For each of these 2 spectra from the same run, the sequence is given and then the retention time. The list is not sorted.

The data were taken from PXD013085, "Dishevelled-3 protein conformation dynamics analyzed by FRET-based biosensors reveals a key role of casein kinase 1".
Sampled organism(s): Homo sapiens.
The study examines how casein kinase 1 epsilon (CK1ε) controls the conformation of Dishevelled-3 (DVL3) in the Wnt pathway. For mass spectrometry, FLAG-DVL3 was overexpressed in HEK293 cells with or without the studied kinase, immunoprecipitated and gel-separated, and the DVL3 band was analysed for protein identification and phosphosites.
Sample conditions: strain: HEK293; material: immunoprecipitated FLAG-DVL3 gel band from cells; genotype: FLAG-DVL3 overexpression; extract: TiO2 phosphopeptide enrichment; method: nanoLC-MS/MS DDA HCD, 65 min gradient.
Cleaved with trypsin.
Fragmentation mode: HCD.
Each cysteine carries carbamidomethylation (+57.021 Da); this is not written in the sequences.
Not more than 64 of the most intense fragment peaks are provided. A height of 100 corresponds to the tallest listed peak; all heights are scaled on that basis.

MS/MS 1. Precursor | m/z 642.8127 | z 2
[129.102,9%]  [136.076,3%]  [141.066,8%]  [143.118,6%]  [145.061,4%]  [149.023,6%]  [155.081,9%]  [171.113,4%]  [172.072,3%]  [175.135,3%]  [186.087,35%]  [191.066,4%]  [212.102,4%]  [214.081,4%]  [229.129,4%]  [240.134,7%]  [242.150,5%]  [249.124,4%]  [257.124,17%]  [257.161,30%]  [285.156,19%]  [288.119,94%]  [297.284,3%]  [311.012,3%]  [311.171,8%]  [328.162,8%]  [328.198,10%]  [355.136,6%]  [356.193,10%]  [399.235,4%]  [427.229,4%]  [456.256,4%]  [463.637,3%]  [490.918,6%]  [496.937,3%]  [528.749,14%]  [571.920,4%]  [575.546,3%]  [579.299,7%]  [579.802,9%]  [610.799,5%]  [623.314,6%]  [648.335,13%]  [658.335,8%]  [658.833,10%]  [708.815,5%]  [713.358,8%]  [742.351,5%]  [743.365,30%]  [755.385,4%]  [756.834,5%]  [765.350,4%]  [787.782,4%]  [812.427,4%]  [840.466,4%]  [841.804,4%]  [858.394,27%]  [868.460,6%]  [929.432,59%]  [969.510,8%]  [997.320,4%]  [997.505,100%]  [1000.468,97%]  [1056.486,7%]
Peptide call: GGAVAADGRIEPGD
Reliability: very strong, 99%
Alternative assignments: none
Explained peaks:
143.118 → internal-AV-CO
155.081 → internal-PG
171.113 → internal-AV
186.087 → b3
191.066 → y2
242.150 → internal-AVA
257.161 → a4
285.156 → b4
288.119 → y3
328.198 → a5
356.193 → b5
399.235 → a6
427.229 → b6
456.256 → internal-GRIE
743.365 → y7
755.385 → b9
840.466 → a10
858.394 → y8
868.460 → b10
929.432 → y9
969.510 → a11
997.505 → b11
1000.468 → y10
Recorded at 26.6 min

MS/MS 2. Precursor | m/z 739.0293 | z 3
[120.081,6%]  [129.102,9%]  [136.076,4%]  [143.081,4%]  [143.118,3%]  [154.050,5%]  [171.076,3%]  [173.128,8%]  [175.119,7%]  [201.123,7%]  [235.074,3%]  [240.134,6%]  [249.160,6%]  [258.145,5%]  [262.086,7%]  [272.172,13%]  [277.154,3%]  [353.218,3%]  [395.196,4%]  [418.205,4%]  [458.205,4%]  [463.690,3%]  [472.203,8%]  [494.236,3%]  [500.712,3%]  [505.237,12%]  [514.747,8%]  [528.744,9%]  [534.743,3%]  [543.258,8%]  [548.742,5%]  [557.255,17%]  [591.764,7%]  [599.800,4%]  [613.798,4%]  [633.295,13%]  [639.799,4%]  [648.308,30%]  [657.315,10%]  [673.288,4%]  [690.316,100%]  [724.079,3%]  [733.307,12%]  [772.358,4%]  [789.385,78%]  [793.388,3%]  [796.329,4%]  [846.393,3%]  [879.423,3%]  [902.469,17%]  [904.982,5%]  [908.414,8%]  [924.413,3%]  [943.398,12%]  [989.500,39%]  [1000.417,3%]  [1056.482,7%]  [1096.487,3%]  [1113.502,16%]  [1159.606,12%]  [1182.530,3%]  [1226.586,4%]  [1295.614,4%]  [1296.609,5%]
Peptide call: NM[+15.9949]EKYNFLGISIVGQSNER
Reliability: very strong, 99%
Alternative assignments: none
Explained peaks:
120.081 → F immonium
136.076 → Y immonium
173.128 → internal-IS-CO
175.119 → y1
201.123 → internal-IS
240.134 → internal-EK-H2O
258.145 → internal-EK
262.086 → b2
395.196 → y7++
418.205 → y3
463.690 → b7-NH3++
472.203 → b7++
505.237 → y4
528.744 → b8++
548.742 → b9-NH3++
557.255 → b9++
613.798 → b10++
633.295 → y5
648.308 → b11-H2O++
657.315 → b11++
673.288 → y6-NH3
690.316 → y6
772.358 → y7-NH3
789.385 → y7
796.329 → b6
902.469 → y8
943.398 → b7
989.500 → y9
1056.482 → b8
1096.487 → b9-NH3
1113.502 → b9
1159.606 → y11
1226.586 → b10
1295.614 → b11-H2O
1296.609 → b11-H2O isotope
Recorded at 41.7 min